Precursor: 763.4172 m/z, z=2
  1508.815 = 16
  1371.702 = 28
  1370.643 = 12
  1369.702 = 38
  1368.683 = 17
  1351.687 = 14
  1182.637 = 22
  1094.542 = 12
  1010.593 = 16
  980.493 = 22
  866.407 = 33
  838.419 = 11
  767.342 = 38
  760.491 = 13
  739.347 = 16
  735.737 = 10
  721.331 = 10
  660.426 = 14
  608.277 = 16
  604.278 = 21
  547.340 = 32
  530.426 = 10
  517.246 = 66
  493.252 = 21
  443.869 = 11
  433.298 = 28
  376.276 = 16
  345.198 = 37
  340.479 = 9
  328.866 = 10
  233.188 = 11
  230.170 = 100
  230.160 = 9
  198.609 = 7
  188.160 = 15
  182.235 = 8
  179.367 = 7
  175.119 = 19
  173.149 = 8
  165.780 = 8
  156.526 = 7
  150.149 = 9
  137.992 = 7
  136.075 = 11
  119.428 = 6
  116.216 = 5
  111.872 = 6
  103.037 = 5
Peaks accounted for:
m/z 376.276: y1
m/z 433.298: y2
m/z 547.340: y3
m/z 660.426: y4
m/z 345.198: b1
m/z 517.246: b3
m/z 604.278: b4
m/z 767.342: b5
m/z 866.407: b6
m/z 739.347: a5
m/z 838.419: a6
m/z 136.075: imm. Y
m/z 230.170: intact tag
Peptide: [+229.1629]-DGDSYVINGK[+229.1629] (99%)
PTMs: a TMT 6/10/11-plex tag on the N-terminus and a TMT 6/10/11-plex tag on K10 | Molecular formula: C61[13C]8H110N14[15N]2O22 | Matched intensity: 49% | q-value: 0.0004 | Protein: Acyl-CoA dehydrogenase family member 11 (ACAD11, A0A8C0MKN4) | Taxon: Canis lupus | Order taken from the database: G2-D3

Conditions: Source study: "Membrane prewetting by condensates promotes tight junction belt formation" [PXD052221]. The sample originates from Canis lupus familiaris. Experimental condition: strain: MDCK-II. Proteins were subjected to digestion with trypsin. MS/MS acquired on Orbitrap Fusion Lumos.